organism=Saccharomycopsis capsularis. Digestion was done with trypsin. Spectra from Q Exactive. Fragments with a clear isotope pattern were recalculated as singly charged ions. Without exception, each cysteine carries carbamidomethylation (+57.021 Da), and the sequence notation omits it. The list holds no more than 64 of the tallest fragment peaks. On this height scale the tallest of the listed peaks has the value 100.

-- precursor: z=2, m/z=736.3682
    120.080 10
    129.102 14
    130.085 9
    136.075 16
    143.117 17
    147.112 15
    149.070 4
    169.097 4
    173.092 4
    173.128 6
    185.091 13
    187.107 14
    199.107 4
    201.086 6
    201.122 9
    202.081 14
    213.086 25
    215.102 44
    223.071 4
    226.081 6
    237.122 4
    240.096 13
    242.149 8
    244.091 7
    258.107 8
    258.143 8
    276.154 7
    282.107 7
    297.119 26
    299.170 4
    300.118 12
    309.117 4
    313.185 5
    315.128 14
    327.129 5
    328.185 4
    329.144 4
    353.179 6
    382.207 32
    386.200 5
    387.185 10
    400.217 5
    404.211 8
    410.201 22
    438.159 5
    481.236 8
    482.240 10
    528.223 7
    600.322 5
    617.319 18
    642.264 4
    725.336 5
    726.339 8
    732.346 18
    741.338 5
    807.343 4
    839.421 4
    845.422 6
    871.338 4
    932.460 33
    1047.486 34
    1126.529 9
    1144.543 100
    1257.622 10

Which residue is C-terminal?
Residue: lysine (K).

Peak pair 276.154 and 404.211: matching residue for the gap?
Between the peaks lies a gap of 128.057, matching glutamine (Q), for which the residue mass is 128.059.

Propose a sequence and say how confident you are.
VDLPDSLDNVQEK - high

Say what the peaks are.
129.102: y1-H2O, 130.085: y1-NH3, 147.112: y1, 173.128: int(SL-CO), 185.091: int(PD-CO), 187.107: a2, 201.122: int(SL), 213.086: int(PD), 215.102: b2, 240.096: int(QE-H2O), 258.107: int(QE), 258.143: y2-H2O, 276.154: y2, 282.107: int(PDS-H2O), 300.118: int(PDS), 328.185: b3, 329.144: int(DNV), 386.200: y3-H2O, 387.185: y3-NH3, 404.211: y3, 528.223: int(PDSLD), 617.319: y5, 642.264: int(PDSLDN), 732.346: y6, 845.422: y7, 932.460: y8, 1047.486: y9, 1126.529: y10-H2O, 1144.543: y10, 1257.622: y11

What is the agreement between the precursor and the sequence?
Error +1.1 ppm vs. calculated m/z 736.3674.